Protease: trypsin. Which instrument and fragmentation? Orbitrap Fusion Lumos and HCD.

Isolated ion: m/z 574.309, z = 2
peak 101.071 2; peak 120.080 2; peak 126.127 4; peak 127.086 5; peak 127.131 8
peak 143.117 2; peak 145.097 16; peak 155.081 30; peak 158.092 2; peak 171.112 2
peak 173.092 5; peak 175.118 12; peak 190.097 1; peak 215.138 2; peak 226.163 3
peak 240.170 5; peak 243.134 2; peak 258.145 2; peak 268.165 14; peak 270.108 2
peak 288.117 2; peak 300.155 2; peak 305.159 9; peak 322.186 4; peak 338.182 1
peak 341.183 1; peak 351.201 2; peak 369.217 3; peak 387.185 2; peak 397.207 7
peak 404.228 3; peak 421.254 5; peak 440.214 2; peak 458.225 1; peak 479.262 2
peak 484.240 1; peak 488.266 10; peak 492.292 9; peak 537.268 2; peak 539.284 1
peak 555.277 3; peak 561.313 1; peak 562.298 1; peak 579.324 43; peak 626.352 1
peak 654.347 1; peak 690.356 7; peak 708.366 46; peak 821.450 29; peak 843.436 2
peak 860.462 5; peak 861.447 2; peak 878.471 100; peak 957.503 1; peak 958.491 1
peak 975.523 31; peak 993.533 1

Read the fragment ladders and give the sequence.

The precursor has m/z 574.309 and charge 2+, which gives a neutral mass of 1146.603 Da.

From the C-terminus, the y series, with water plus one proton (19.018) as its origin:
y1 175.118: +156.100 = R
y2 322.186: +147.068 = F
y3 421.254: +99.068 = V
y4 492.292: +71.038 = A
y5 579.324: +87.032 = S
y6 708.366: +129.042 = E
y7 821.450: +113.084 = L/I
y8 878.471: +57.021 = G
y9 975.523: +97.052 = P
Spacing between the final y ion and MH+: 172.09 = a gap, perhaps A + T

Sequence with mass gaps: <gap 172.09>PGLESAVFR. Any L could be I.

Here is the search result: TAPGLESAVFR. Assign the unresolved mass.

172.09 = TA (calculated 172.085)
Its calculated mass is 1146.603 Da, and the precursor gives 1146.603.

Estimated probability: 99%
Annotated peaks: imm(F) at 120.080, GL-CO internal at 143.117, a2 at 145.097, b2-H2O at 155.081, y1-NH3 at 158.092, GL internal at 171.112, b2 at 173.092, y1 at 175.118, LE-CO internal at 215.138, LE internal at 243.134, SAV internal at 258.145, PGL internal at 268.165, ESA-H2O internal at 270.108, ESA internal at 288.117, GLE internal at 300.155, y2-NH3 at 305.159, y2 at 322.186, GLES internal at 387.185, PGLE internal at 397.207, y3-NH3 at 404.228, y3 at 421.254, y9-H2O(2+) at 479.262, PGLES internal at 484.240, y9(2+) at 488.266, y4 at 492.292, PGLESA internal at 555.277, y5-H2O at 561.313, y5-NH3 at 562.298, y5 at 579.324, y6-H2O at 690.356, y6 at 708.366, y7 at 821.450, y8-H2O at 860.462, y8-NH3 at 861.447, y8 at 878.471, y9-NH3 at 958.491, y9 at 975.523